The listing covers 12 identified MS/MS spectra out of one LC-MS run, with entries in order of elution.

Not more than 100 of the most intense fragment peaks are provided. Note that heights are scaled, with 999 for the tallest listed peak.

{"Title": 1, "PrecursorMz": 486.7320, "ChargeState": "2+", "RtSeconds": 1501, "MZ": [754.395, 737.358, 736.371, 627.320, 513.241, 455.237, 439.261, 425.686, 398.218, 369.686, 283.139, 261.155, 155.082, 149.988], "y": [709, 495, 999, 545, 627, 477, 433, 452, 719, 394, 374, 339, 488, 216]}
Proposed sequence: AM[Oxidation]QIDHGGK - high
Precursor error: -0.0 ppm
Share of listed intensity explained: 65%
Observed mass: 971.449 Da
Peak identities: y3 261.16, y4 398.22, y5 513.24, y7 754.40, y7-H2O 736.37, y7-NH3 737.36, b2-CH4SO 155.08, b3-CH4SO 283.14

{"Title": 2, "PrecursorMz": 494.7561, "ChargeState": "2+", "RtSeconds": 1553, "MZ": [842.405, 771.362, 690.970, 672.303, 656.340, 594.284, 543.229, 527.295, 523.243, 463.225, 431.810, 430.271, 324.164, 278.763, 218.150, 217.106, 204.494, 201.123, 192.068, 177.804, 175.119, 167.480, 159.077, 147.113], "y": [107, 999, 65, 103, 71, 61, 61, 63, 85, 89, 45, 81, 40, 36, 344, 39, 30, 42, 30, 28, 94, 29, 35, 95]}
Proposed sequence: RLQEEDAK - fairly high
Precursor error: -0.9 ppm
Share of listed intensity explained: 64%
Observed mass: 987.498 Da
Peak identities: y1 147.11, y2 218.15, b4 527.30, b5 656.34, b6 771.36, b7 842.41, y2-NH3 201.12

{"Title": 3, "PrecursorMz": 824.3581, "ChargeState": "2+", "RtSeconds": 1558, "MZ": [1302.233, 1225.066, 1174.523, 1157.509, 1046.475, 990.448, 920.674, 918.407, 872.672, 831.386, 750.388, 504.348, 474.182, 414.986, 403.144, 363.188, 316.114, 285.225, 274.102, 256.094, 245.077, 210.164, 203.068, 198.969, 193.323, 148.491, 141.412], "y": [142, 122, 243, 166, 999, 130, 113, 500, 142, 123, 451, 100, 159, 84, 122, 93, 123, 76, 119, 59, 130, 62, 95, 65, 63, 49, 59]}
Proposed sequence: ASDEAQGASETTHESK - fairly high
Precursor error: -0.2 ppm
Share of listed intensity explained: 62%
Observed mass: 1646.702 Da
Peak identities: y3 363.19, y7 831.39, y8 918.41, y10 1046.48, y11 1174.52, b3 274.10, b4 403.14, b5 474.18, y11-NH3 1157.51, b3-H2O 256.09, DE internal 245.08, DEA internal 316.11

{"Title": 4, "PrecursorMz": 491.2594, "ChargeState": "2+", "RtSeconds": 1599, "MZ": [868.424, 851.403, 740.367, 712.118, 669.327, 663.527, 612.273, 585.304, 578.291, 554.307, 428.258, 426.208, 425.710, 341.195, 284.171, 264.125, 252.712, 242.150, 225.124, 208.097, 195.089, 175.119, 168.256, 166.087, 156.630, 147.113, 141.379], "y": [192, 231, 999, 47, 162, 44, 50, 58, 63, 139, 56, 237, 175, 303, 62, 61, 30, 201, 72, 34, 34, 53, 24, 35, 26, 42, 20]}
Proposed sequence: IQADNVGHK - high
Precursor error: +0.3 ppm
Share of listed intensity explained: 83%
Observed mass: 980.504 Da
Peak identities: y1 147.11, y2 284.17, y3 341.20, y5 554.31, y6 669.33, y7 740.37, y8 868.42, b2 242.15, y8-NH3 851.40, y8-H2O^2 425.71, y8-NH3^2 426.21, b2-NH3 225.12, GH internal 195.09

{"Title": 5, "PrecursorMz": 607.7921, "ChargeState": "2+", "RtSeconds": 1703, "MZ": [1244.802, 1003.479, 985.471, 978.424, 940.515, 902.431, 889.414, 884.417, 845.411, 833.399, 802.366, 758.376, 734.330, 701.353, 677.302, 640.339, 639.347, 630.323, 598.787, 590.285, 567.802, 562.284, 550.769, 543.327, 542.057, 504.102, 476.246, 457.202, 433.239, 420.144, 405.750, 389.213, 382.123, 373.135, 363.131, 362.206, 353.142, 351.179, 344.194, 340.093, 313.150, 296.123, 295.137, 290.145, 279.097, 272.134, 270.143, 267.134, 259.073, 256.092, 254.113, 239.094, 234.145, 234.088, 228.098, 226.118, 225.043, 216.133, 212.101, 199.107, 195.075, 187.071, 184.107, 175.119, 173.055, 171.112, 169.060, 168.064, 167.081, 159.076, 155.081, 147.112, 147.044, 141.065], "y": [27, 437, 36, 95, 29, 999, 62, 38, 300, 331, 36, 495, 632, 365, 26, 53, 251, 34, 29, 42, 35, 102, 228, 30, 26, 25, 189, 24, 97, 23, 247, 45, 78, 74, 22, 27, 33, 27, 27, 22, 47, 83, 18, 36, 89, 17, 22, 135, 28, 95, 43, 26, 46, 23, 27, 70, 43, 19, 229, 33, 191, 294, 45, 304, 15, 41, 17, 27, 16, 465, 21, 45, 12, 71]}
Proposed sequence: NPTGSGPQSVDR - high
Precursor error: +0.8 ppm
Share of listed intensity explained: 59%
Observed mass: 1213.570 Da
Peak identities: y1 175.12, y2 290.15, y3 389.21, y4 476.25, y6 701.35, y6^2 351.18, y7 758.38, y8 845.41, y9 902.43, y10 1003.48, y11^2 550.77, b2 212.10, b3 313.15, b5 457.20, y2-H2O 272.13, y9-H2O 884.42, y10-H2O 985.47, b2-NH3 195.08, b3-H2O 295.14, b3-NH3 296.12, b4-NH3 353.14, a2 184.11, precursor-H2O^2 598.79, TG-H2O internal 141.07, GP internal 155.08, TG internal 159.08, PT-CO internal 171.11, PT internal 199.11, PQ internal 226.12

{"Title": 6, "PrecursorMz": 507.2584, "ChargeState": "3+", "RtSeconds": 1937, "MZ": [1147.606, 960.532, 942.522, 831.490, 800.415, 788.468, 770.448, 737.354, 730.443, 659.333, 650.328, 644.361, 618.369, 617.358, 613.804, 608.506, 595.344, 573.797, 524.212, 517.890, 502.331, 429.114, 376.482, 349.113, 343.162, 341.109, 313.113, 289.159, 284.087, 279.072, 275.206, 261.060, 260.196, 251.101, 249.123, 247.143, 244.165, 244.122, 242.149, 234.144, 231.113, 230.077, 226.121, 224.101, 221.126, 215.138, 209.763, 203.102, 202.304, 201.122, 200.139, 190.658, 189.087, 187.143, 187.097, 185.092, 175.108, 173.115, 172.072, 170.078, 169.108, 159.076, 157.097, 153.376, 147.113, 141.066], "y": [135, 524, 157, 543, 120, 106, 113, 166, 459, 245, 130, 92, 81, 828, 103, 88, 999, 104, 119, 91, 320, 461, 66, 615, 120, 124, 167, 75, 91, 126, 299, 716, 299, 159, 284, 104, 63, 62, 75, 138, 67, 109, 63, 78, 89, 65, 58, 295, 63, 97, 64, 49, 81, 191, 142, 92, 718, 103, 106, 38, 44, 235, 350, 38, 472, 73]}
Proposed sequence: TTGNGEETLDNLKK - high
Precursor error: +0.5 ppm
Share of listed intensity explained: 40%
Observed mass: 1518.753 Da
Peak identities: y1 147.11, y2 275.21, y4 502.33, y5 617.36, y6 730.44, y7 831.49, y8 960.53, y10^2 573.80, y12^2 659.33, b2 203.10, y8-H2O 942.52, y12-H2O^2 650.33, b2-H2O 185.09, a2 175.11, LDN internal 343.16

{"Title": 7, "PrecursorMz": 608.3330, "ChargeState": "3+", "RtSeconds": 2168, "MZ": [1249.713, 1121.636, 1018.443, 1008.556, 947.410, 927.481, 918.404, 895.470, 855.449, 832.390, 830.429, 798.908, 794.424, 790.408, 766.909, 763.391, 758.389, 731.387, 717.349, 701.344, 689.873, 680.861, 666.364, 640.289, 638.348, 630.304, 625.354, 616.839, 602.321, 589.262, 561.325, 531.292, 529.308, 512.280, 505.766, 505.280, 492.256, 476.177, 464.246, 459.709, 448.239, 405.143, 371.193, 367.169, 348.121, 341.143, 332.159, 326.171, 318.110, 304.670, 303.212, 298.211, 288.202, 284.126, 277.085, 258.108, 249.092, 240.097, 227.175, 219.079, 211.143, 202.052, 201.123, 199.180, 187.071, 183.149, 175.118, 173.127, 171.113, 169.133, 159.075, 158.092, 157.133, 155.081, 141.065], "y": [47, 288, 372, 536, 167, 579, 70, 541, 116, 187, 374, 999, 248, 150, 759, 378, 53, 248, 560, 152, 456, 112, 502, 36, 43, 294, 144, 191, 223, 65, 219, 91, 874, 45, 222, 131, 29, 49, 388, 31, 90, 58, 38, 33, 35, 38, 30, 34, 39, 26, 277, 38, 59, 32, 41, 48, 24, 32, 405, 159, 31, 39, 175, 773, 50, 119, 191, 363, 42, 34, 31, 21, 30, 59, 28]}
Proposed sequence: LLAM[Oxidation]EQLLTQHPEKR - high
Precursor error: +0.0 ppm
Share of listed intensity explained: 64%
Species: Arabidopsis thaliana
Observed mass: 1821.977 Da
Peak identities: y1 175.12, y2 303.21, y4 529.31, y5 666.36, y6 794.42, y7 895.47, y7^2 448.24, y8 1008.56, y9 1121.64, y9^2 561.33, y10^2 625.35, y11^2 689.87, y12^2 763.39, y13^2 798.91, y14^2 855.45, b2 227.18, b3 298.21, y1-NH3 158.09, y4-NH3 512.28, y10-NH3^2 616.84, y11-H2O^2 680.86, y12-CH4SO^2 731.39, y13-CH4SO^2 766.91, b6-CH4SO 638.35, a2 199.18, precursor-H2O^3 602.32, AM[Oxidation] internal 219.08, EQ-H2O internal 240.10, EQ internal 258.11, M[Oxidation]E internal 277.09, AM[Oxidation]E internal 348.12, TQH internal 367.17, EQL internal 371.19, M[Oxidation]EQ internal 405.14, AM[Oxidation]EQ internal 476.18, HPEK internal 492.26

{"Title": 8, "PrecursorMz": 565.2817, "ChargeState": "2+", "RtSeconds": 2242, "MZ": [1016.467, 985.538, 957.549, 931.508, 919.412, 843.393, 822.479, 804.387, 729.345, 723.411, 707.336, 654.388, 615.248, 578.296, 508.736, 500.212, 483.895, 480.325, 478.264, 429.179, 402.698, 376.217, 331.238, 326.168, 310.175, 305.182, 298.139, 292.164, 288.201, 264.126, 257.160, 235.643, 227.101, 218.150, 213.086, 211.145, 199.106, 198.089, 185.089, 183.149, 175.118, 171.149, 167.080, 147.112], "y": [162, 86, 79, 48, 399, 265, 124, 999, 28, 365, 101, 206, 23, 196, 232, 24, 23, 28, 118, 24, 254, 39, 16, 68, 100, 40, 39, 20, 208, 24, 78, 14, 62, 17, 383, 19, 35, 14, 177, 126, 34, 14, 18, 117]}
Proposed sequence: LPDPEAMASAK - high
Precursor error: +0.3 ppm
Share of listed intensity explained: 61%
Observed mass: 1128.549 Da
Peak identities: y1 147.11, y2 218.15, y3 305.18, y4 376.22, y6 578.30, y7 707.34, y8 804.39, y8^2 402.70, y9 919.41, y10 1016.47, y10^2 508.74, b2 211.15, b3 326.17, a2 183.15, PE-CO internal 199.11, PD internal 213.09, PE internal 227.10, PEA internal 298.14, PEAM internal 429.18, PEAMA internal 500.21

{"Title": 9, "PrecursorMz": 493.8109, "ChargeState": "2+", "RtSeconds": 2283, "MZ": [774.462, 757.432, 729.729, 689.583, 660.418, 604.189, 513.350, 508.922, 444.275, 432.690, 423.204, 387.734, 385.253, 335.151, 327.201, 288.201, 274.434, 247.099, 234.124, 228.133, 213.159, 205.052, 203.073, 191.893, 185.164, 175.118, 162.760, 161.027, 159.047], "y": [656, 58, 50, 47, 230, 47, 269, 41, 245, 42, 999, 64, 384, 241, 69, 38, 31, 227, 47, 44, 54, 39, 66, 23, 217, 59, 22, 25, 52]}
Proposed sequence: VLNFKPLR - high
Precursor error: -0.0 ppm
Share of listed intensity explained: 54%
Observed mass: 985.607 Da
Peak identities: y1 175.12, y2 288.20, y3 385.25, y4 513.35, y5 660.42, y6 774.46, y6^2 387.73, y7^2 444.28, b2 213.16, b3 327.20, y6-NH3 757.43, a2 185.16, LN internal 228.13

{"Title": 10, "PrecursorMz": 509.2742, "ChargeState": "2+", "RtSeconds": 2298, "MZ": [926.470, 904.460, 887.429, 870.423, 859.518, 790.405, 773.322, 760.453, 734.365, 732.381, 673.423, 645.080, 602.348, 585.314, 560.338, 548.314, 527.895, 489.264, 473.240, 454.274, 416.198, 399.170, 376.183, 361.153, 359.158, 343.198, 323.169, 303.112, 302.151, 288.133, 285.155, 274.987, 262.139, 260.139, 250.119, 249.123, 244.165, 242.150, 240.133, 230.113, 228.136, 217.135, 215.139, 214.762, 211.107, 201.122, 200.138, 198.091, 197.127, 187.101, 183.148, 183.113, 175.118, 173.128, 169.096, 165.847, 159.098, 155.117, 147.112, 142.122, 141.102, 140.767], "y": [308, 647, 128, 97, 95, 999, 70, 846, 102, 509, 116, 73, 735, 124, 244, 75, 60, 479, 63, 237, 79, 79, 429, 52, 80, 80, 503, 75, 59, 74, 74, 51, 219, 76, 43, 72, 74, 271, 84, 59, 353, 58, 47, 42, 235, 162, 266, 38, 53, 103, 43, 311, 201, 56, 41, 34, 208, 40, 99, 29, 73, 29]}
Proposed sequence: LNGMLLNDK - high
Precursor error: +1.4 ppm
Share of listed intensity explained: 47%
Observed mass: 1016.534 Da
Peak identities: y1 147.11, y2 262.14, y3 376.18, y4 489.26, y5 602.35, y7 790.41, y8 904.46, b2 228.14, b3 285.16, b4 416.20, y3-NH3 359.16, y5-NH3 585.31, y8-NH3 887.43, b2-NH3 211.11, b4-NH3 399.17, a2 200.14, GML internal 302.15, NGM internal 303.11

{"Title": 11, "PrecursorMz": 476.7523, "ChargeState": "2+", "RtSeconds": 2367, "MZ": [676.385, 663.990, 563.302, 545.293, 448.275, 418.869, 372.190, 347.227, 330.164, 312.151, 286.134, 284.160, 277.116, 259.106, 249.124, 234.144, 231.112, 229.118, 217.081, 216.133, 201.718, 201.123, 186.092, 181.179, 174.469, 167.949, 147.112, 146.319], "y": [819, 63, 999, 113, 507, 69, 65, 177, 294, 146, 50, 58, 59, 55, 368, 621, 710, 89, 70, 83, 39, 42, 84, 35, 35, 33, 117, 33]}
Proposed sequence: EFLDTISK - high
Precursor error: -1.3 ppm
Share of listed intensity explained: 77%
Observed mass: 951.490 Da
Peak identities: y1 147.11, y2 234.14, y3 347.23, y4 448.28, y5 563.30, y6 676.39, b2 277.12, y2-H2O 216.13, y5-H2O 545.29, b2-H2O 259.11, b3-H2O 372.19, a2 249.12, IS internal 201.12, DT internal 217.08, LD internal 229.12, LDT internal 330.16

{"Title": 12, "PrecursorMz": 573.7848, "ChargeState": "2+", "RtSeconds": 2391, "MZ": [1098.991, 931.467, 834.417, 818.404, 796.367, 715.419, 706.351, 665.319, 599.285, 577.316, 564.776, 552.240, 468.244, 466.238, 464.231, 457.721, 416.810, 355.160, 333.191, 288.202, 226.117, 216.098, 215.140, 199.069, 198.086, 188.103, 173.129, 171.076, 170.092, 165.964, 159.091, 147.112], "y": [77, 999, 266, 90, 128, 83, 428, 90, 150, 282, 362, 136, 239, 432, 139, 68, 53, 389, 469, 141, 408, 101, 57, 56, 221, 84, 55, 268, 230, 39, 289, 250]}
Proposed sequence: QSPQELMWK - high
Precursor error: +1.0 ppm
Share of listed intensity explained: 85%
Observed mass: 1145.555 Da
Peak identities: y1 147.11, y2 333.19, y3 464.23, y4 577.32, y5 706.35, y6 834.42, y7 931.47, y7^2 466.24, b2 216.10, y7-NH3^2 457.72, b2-H2O 198.09, b2-NH3 199.07, b5-H2O 552.24, b6-H2O 665.32, b7-H2O 796.37, a2 188.10, precursor-H2O^2 564.78, PQ internal 226.12, PQE internal 355.16, PQEL internal 468.24, PQELM internal 599.29, immonium W 159.09

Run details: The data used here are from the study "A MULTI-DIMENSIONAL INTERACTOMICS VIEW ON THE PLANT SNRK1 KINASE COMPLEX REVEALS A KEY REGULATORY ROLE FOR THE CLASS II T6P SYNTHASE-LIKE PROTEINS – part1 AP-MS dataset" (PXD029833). Taxonomy: Arabidopsis thaliana. The study maps the protein interaction landscape of the plant SnRK1 kinase complex in Arabidopsis. This part holds affinity purification–mass spectrometry runs of GSrhino-tagged SnRK1 subunits and interactors, expressed in cell cultures or seedlings, with some experiments using DSP cross-linking or digitonin. Proteins were digested with trypsin.